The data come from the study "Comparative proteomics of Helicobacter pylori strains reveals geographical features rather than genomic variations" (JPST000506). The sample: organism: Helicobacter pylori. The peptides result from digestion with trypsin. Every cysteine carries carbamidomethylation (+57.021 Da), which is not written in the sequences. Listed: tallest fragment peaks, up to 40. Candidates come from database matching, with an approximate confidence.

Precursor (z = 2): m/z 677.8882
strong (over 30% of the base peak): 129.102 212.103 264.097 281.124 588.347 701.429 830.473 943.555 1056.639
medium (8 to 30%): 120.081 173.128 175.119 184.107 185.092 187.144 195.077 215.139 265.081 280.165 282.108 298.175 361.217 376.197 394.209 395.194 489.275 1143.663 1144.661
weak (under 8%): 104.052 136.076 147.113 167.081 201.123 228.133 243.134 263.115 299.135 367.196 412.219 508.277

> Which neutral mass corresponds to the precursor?
A neutral mass of 1353.762 Da follows from (m/z − 1.00728) × 2.

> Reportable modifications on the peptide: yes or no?
None.

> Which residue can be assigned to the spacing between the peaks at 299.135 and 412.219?
The gap comes to 113.084. The residue that fits is leucine or isoleucine (L/I), residue mass 113.084.

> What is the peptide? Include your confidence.
NPSLLEIVQSVR
Posterior probability: 99%

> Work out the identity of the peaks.
y8+ (943.555), y7+ (830.473), b2+ (212.103), y6+ (701.429), b3-H2O+ (281.124), y9+ (1056.639), y5+ (588.347), b2-NH3+ (195.077), b4-H2O+ (394.209), y4+ (489.275), y10+ (1143.663), a2+ (184.107), y1+ (175.119), LE-CO internal (215.139), SL-CO internal (173.128), b3-NH3+ (282.108), PSL-H2O internal (280.165), b4-NH3+ (395.194), PS internal (185.092), PSL internal (298.175), y3+ (361.217), SL internal (201.123), b5-NH3+ (508.277), b3+ (299.135), b4+ (412.219), VQ internal (228.133), PS-H2O internal (167.081), LE internal (243.134)

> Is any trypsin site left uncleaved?
No missed sites.

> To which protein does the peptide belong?
Arginine decarboxylase (AM496_03255, A0ABD4B6K2, Helicobacter pylori), residues 31 to 42; number of other genes with the same peptide: 15.